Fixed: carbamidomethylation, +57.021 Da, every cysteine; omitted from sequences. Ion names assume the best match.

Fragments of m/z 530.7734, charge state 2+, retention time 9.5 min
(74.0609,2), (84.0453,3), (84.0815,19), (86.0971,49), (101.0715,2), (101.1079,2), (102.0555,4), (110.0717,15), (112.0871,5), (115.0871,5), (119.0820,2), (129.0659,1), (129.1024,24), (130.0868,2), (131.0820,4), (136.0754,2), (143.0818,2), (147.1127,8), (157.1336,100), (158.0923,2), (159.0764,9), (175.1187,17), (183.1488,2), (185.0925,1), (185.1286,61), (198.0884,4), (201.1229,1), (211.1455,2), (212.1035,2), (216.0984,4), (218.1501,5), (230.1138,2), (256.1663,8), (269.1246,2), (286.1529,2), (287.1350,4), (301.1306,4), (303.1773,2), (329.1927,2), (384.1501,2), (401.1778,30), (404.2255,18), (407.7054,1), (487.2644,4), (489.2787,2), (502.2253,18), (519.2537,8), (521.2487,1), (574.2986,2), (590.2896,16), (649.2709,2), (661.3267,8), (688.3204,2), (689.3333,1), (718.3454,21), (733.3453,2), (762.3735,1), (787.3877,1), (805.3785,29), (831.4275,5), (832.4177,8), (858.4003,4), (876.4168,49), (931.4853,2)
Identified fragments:
| m/z | ion |
|---|---|
| 74.0609 | imm T |
| 84.0453 | imm Q-17 |
| 86.0971 | imm L/I |
| 101.0715 | imm Q |
| 112.0871 | imm R-17 |
| 115.0871 | int. AA-28 |
| 129.0659 | int. GA |
| 131.0820 | int. AS-28 |
| 143.0818 | int. AA |
| 157.1336 | a2 |
| 158.0923 | y1-17 |
| 159.0764 | int. AS |
| 175.1187 | y1 |
| 185.1286 | b2 |
| 198.0884 | int. ASG-18 |
| 212.1035 | int. TQ-18 |
| 216.0984 | int. ASG |
| 230.1138 | int. TQ |
| 256.1663 | b3 |
| 286.1529 | y2-17 |
| 287.1350 | y5-17^2+ |
| 303.1773 | y2 |
| 404.2255 | y3 |
| 502.2253 | y4-17 |
| 519.2537 | y4 |
| 590.2896 | y5 |
| 661.3267 | y6 |
| 718.3454 | y7 |
| 805.3785 | y8 |
| 858.4003 | y9-18 |
| 876.4168 | y9 |
Peptide call: AIASGAADTQR
Posterior probability: 0.99
Modifications: none
Chemical formula: C42H73N15O17
Calculated monoisotopic mass: 1059.5309 Da
Bonds covered: 9 of 10
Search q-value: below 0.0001
Protein: S-adenosylmethionine-dependent methyltransferase domain-containing protein (MXAN_2032, Q1DAR2)
Residues: 88-98
Measured neutral mass: 1059.532 Da
Order not shown by the fragments: A1-I2

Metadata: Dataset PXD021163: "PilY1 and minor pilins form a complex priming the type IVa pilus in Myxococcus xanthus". The sample comes from Myxococcus xanthus DK 1622. Recorded for this sample: strain: DK1622 derivative. Digest: trypsin. Acquisition instrument: Q Exactive.